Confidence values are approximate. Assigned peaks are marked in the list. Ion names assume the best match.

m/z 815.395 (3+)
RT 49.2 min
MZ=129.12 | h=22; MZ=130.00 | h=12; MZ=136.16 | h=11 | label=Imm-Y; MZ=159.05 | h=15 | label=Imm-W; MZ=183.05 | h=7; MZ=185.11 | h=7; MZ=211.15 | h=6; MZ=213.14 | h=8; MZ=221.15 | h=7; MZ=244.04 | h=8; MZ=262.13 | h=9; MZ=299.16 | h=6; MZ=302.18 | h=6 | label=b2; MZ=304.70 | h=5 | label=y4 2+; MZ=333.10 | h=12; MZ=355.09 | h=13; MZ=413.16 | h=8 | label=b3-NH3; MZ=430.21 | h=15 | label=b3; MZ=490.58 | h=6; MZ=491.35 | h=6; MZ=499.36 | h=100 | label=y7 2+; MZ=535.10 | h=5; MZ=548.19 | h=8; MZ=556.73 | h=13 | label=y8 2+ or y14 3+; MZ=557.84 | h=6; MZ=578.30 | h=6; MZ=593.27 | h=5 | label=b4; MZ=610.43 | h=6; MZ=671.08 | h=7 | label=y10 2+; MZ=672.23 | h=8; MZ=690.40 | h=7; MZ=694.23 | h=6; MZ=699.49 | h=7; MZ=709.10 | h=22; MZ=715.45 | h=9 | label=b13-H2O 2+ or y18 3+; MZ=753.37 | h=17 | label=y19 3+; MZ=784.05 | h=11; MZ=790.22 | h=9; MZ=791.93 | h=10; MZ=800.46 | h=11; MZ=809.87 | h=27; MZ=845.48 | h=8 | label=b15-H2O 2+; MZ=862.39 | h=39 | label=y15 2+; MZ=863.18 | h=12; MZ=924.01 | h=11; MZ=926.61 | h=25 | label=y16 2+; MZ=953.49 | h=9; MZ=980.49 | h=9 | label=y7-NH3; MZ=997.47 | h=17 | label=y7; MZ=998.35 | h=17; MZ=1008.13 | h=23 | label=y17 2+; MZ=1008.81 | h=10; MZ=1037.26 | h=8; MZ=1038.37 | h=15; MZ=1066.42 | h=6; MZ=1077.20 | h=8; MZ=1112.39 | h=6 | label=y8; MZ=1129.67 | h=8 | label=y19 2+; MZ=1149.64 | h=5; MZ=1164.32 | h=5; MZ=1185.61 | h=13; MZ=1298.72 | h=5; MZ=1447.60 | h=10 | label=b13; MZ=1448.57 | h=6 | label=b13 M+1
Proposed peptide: WDQYKGVGVALDDPYENYRR
P(correct): 99%
Modified residues: none; Elemental formula: C110H158N30O34; Calculated monoisotopic mass: 2443.1557 Da; Bond coverage: 9 of 19; Measured neutral mass: 2443.163 Da; Order taken from the database: G6-A10, L11-D12, P14-E16, N17-R20

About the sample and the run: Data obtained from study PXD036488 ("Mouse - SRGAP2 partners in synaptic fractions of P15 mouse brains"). The sample was sourced from Mus musculus. Sample conditions: strain: Swiss; material: brain synaptic membrane fraction; time: postnatal day 15; extract: co-immunoprecipitation, on-bead tryptic digest. Protease used: trypsin. Precursors were fragmented using HCD; instrument: Orbitrap Fusion. Fragment m/z values are accurate only to about 0.5.